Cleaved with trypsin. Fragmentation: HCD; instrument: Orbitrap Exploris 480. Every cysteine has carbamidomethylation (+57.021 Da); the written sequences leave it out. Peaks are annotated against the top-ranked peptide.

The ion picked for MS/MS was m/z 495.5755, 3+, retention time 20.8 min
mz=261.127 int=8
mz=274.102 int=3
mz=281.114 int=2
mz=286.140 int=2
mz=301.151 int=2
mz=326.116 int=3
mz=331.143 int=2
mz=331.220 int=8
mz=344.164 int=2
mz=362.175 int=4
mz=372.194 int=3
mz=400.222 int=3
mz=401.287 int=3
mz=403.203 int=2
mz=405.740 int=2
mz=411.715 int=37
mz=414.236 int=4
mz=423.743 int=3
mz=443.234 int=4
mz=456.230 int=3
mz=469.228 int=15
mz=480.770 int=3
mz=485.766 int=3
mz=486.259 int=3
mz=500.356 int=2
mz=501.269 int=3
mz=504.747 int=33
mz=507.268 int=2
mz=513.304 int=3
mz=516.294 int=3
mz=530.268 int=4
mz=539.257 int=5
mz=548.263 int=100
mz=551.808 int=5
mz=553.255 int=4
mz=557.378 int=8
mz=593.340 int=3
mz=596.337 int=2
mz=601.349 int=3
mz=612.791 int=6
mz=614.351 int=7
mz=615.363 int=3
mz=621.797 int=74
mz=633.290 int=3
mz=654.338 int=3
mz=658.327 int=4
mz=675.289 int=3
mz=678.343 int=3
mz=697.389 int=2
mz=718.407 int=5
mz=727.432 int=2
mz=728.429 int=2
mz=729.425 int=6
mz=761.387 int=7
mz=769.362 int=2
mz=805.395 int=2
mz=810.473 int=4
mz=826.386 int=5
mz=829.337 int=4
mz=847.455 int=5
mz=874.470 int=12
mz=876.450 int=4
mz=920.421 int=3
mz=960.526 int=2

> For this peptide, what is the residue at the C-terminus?
R (arginine).

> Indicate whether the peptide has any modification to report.
None.

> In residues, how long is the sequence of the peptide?
Number of residues: 12.

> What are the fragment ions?
274.102 is int(SAD) | 331.220 is y2 | 372.194 is b3-H2O | 403.203 is y6-NH3^2 | 411.715 is y6^2 | 443.234 is y3-NH3 | 469.228 is y7^2 | 504.747 is y8^2 | 539.257 is y9-H2O^2 | 612.791 is y10-H2O^2 | 621.797 is y10^2 | 658.327 is y5-NH3 | 678.343 is y11^2 | 805.395 is y6-NH3 | 920.421 is b8-H2O

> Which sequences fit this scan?
ELFSADFQSERR
Confidence: high

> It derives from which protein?
Serine/threonine protein kinase (MXAN_6570, Q1CY31), residues 332 to 343.

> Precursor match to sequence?
Theoretical m/z 495.5758; mass error -0.6 ppm.

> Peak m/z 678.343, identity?
The annotation at m/z 678.343 is y11^2, which stands for the last 11 residues (LFSADFQSERR), charge 2+.

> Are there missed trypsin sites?
The chain stayed uncut after R11, which makes 1.